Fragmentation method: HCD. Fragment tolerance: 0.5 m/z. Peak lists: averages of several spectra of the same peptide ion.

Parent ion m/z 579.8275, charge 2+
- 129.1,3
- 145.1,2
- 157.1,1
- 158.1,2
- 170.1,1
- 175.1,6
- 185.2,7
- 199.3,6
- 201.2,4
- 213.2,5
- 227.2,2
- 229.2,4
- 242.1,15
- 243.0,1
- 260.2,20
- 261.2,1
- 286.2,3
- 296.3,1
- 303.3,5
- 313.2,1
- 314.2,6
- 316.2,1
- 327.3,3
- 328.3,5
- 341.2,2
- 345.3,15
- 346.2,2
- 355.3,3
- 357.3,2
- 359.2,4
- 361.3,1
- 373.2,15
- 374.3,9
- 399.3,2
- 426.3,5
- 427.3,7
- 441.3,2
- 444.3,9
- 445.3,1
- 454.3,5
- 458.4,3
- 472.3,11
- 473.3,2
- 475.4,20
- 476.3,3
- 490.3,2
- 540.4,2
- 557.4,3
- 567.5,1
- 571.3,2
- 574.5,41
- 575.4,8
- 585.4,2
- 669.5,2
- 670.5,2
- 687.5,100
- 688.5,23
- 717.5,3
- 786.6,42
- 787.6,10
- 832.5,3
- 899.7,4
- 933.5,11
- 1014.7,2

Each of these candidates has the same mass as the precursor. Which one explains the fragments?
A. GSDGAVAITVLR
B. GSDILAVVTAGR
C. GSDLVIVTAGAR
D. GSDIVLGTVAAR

Candidate C. Matched b and y ions: 5 for A, 9 for B, 14 for C and 11 for D.

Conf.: 99%
Peak labels: y1+ = 175.1 | y3+ = 303.3 | y4+ = 374.3 | y5+ = 475.4 | y6+ = 574.5 | y7+ = 687.5 | y8+ = 786.6 | y9+ = 899.7 | b3+ = 260.2 | b4+ = 373.2 | b5+ = 472.3 | b6+ = 585.4 | y2-NH3+ = 229.2 | y3-NH3+ = 286.2 | y4-NH3+ = 357.3 | y5-NH3+ = 458.4 | b3-H2O+ = 242.1 | b4-H2O+ = 355.3 | b5-H2O+ = 454.3 | a4+ = 345.3 | a5+ = 444.3 | b5+ M+1 = 473.3 | y5+ M+1 = 476.3 | y6+ M+1 = 575.4 | y7+ M+1 = 688.5 | y8+ M+1 = 787.6